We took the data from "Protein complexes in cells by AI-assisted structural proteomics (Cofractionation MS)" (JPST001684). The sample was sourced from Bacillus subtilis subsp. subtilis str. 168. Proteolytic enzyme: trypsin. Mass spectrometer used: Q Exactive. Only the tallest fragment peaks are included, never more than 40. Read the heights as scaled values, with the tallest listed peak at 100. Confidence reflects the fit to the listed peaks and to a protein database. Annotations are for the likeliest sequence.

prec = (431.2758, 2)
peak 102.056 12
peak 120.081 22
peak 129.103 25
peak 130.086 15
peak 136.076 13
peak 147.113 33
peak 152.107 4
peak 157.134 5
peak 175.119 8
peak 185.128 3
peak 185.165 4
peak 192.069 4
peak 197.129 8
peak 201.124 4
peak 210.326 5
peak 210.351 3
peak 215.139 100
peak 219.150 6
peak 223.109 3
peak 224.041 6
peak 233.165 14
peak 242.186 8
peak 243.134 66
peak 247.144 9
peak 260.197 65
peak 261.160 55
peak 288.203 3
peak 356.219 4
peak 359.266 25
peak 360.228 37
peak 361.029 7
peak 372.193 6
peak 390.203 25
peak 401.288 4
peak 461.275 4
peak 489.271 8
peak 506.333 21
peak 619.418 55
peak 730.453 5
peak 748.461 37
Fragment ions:
102.056 imm(E)
120.081 imm(F)
129.103 y1-H2O
130.086 y1-NH3
147.113 y1
215.139 a2
219.150 int FV-CO
233.165 int LF-CO
242.186 y2-H2O
243.134 b2
247.144 int FV
260.197 y2
261.160 int LF
356.219 b3
359.266 y3
360.228 int LFV
372.193 int ELF-H2O
390.203 int ELF
489.271 int ELFV
506.333 y4
619.418 y5
730.453 y6-H2O
748.461 y6
Best hit: LELFVLK
Reliability: 95%
Could also be: IELFVIK (5%)
I/L variants: identical fragment masses.
Theoretical neutral mass: 860.5371 Da
Precursor mass error: -0.1 ppm
Intensity explained: 88%
Residues the ladder does not order: none